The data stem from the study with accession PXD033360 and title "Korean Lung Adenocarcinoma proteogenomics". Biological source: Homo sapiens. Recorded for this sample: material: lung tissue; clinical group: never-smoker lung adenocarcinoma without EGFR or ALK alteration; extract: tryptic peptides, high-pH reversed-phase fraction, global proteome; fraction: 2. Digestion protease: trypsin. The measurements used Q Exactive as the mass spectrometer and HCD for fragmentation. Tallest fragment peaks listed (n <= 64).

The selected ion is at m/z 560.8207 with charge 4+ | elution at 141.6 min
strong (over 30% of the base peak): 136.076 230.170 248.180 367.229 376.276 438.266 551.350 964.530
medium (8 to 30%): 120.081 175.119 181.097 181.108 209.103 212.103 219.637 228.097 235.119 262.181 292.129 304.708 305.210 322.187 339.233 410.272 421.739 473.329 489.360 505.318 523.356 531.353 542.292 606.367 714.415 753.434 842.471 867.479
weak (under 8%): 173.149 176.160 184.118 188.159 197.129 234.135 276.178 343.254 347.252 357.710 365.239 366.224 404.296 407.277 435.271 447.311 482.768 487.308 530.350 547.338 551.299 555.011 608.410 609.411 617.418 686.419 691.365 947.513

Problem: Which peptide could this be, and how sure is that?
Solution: (tmt)-HALYQLLAHPNFTEK(tmt)
How sure: 99%

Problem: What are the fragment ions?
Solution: 376.276 [y(1)], 505.318 [y(2)], 606.367 [y(3)], 753.434 [y(4)], 867.479 [y(5)], 964.530 [y(6)], 482.768 [y(6) 2+], 551.299 [y(7) 2+], 367.229 [b(1)], 184.118 [b(1) 2+], 438.266 [b(2)], 219.637 [b(2) 2+], 551.350 [b(3)], 276.178 [b(3) 2+], 714.415 [b(4)], 357.710 [b(4) 2+], 842.471 [b(5)], 421.739 [b(5) 2+], 487.308 [y(2)-H2O], 542.292 [y(7)-H2O 2+], 339.233 [a(1)], 410.272 [a(2)], 523.356 [a(3)], 686.419 [a(4)], 181.108 [internal AH-CO], 209.103 [internal AH], 212.103 [internal PN], 235.119 [internal HP], 292.129 [internal YQ], 322.187 [internal LAH], 435.271 [internal LLAH], 120.081 [imm F], 136.076 [imm Y], 230.170 [intact tag]

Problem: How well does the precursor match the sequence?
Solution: Calculated m/z 560.8203 implies an error of +0.8 ppm.

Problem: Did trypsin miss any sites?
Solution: No missed cleavages.